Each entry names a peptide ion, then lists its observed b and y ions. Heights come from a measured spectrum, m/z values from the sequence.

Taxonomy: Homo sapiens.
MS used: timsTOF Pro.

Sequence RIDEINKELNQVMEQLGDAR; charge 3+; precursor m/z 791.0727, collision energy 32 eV
499.767 [100%] [b8^2] 919.430 [65%] [y8] 792.414 [64%] [b13^2] 418.204 [59%] [y4] 509.753 [59%] [y9^2]
246.156 [58%] [y2] 556.309 [51%] [b9^2] 531.289 [45%] [y5] 726.894 [42%] [b12^2] 1018.499 [41%] [y9]
627.346 [40%] [b5] 514.262 [39%] [b4] 687.346 [38%] [y12^2] 741.389 [37%] [b6] 659.347 [36%] [y6]
677.360 [36%] [b11^2] 330.177 [35%] [y6^2] 869.484 [31%] [b7] 1146.557 [31%] [y10] 385.219 [29%] [b3]
998.527 [29%] [b8] 788.390 [28%] [y7] 1260.600 [27%] [y11]

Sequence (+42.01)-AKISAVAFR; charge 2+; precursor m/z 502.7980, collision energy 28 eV
650.362 [100%] [y6] 763.446 [88%] [y7] 442.266 [82%] [b4] 513.303 [72%] [b5] 355.234 [69%] [b3]
891.541 [67%] [y8]

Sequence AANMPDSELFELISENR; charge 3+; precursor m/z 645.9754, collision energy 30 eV
366.206 [100%] [y6^2] 505.237 [88%] [y4] 731.405 [83%] [y6] 289.162 [80%] [y2] 860.447 [72%] [y7]
618.321 [46%] [y5] 418.204 [22%] [y3]

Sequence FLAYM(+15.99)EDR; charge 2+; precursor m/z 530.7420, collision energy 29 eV
729.287 [100%] [y5] 913.408 [88%] [y7] 419.188 [73%] [y3] 800.324 [71%] [y6] 566.224 [56%] [y4]

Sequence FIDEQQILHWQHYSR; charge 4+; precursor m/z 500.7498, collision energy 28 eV
684.352 [100%] [y10^2] 876.411 [80%] [y6] 633.288 [58%] [b5] 507.239 [57%] [y7^2] 620.323 [57%] [y9^2]
562.790 [46%] [b9^2] 1013.470 [44%] [y7] 425.214 [42%] [y3] 748.381 [42%] [y11^2] 376.187 [41%] [b3]
562.273 [37%] [y4] 690.332 [22%] [y5] 563.781 [15%] [y8^2]

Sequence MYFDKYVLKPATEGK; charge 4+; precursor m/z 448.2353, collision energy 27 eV
505.262 [100%] [y5] 553.316 [66%] [y10^2] 748.411 [66%] [y13^2] 674.877 [63%] [y12^2] 295.111 [47%] [b2]
730.409 [45%] [y7] 602.314 [44%] [y6] 434.225 [37%] [y4] 474.220 [29%] [b7^2] 843.493 [27%] [y8]
942.562 [22%] [y9] 643.336 [5%] [b10^2]

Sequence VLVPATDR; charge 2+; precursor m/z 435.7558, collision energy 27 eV
559.283 [100%] [y5] 290.146 [59%] [y2] 658.352 [47%] [y6] 213.160 [44%] [b2] 771.436 [34%] [y7]
462.231 [32%] [y4]

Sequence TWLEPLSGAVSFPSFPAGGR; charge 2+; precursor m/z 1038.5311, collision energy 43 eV
401.218 [100%] [b3] 604.320 [91%] [y6] 530.261 [84%] [b4] 788.405 [61%] [y8] 457.252 [57%] [y5]
1022.505 [49%] [y10] 1336.664 [41%] [y14] 884.451 [39%] [b8] 288.134 [38%] [b2] 740.398 [34%] [b6]
827.430 [33%] [b7] 1121.574 [32%] [y11] 1249.632 [31%] [y13] 1546.801 [29%] [y16] 935.473 [28%] [y9]
1192.611 [24%] [y12] 1141.589 [15%] [b11] 1054.557 [8%] [b10] 955.488 [6%] [b9]

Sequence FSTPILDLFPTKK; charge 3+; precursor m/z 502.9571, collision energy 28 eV
848.488 [100%] [y7] 620.377 [87%] [y5] 473.308 [75%] [y4] 376.255 [54%] [y3] 774.403 [33%] [b7]
1171.708 [16%] [y10]